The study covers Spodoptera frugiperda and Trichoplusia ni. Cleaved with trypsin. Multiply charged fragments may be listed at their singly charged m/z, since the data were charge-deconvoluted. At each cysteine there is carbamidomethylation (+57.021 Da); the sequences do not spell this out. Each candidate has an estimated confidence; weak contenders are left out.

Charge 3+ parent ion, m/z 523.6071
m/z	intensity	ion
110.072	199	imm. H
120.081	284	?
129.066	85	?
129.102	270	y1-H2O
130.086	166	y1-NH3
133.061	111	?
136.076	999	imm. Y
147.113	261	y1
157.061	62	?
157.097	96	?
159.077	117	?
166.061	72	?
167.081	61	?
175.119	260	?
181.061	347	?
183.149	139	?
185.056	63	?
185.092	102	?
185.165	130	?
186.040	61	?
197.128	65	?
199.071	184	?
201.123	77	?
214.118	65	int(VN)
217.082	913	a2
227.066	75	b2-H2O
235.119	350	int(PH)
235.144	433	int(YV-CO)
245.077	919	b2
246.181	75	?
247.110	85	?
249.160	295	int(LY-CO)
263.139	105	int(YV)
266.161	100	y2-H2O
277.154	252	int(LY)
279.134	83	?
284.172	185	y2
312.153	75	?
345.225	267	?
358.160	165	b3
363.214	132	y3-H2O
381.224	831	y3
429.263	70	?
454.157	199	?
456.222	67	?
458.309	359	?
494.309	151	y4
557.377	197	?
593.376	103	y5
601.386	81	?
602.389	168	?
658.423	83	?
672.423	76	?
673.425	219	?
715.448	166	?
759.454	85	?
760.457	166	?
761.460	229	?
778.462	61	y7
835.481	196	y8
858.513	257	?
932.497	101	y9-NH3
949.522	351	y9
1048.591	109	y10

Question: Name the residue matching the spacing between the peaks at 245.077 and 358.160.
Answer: The peaks are 113.083 apart, matching leucine or isoleucine (L/I) with residue mass 113.084.

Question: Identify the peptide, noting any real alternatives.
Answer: DELYVNGGQVLPHK, probability 99%